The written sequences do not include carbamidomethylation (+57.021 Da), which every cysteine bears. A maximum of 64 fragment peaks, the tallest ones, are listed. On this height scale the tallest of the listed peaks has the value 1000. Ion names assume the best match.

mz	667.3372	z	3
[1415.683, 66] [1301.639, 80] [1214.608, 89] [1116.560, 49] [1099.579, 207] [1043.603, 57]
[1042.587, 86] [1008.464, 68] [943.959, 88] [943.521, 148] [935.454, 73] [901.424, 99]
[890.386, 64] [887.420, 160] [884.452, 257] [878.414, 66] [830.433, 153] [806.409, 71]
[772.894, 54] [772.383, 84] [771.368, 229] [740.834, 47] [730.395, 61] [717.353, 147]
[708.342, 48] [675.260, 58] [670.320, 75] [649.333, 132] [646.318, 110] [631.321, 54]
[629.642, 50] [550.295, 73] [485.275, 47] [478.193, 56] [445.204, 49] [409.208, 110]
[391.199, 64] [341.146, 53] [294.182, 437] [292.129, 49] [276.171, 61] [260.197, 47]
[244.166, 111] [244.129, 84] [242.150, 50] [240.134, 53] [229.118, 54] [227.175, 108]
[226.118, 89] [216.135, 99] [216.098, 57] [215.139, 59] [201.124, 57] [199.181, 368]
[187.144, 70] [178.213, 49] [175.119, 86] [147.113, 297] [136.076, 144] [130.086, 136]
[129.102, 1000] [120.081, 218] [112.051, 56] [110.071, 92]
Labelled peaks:
- y1 +K, 147.113
- y2 +F, 294.182
- y3 +D, 409.208
- y5 +NF, 670.320
- y6 +T, 771.368
- y7 +L, 884.452
- y9 +SK, 1099.579
- y9(2+), 550.295
- y10 +N[+0.9840], 1214.608
- y11 +S, 1301.639
- y12 +N, 1415.683
- y12(2+), 708.342
- y15(2+) +DDK, 887.420
- y16(2+) +L, 943.959
- y16(3+), 629.642
- b2 +IL, 227.175
- b8, 901.424
- b10 +SK, 1116.560
- y1-H2O, 129.102
- y1-NH3, 130.086
- y2-H2O, 276.171
- y3-H2O, 391.199
- y15-H2O(2+), 878.414
- y16-NH3(2+), 935.454
- a2, 199.181
- int. LT-CO, 187.144
- int. LD-CO, 201.124
- int. LT, 215.139
- int. TN, 216.098
- int. SK, 216.135
- int. LD, 229.118
- int. DK, 244.129
- int. DKNS, 445.204
- int. TNFD, 478.193
- imm. F, 120.081
- y6 M+1, 772.383
Proposed peptide: ILDDKNSN[+0.9840]SKLTNFDFK (0.98)
Mods: deamidation on N8 | Formula: C88H138N22O31 | Theoretical neutral mass: 1998.9898 Da | Precursor mass error: -0.0 ppm | Explained intensity: 70% | Residues the ladder does not order: D3-K5, S9-K10, N13-F14

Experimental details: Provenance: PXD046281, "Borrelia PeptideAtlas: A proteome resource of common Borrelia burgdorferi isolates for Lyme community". The sample was sourced from Borreliella burgdorferi. The sample: run type: fraction series; strain: B31-5A4; extract: total proteome, high pH reversed-phase fractionation; fraction: fraction 1.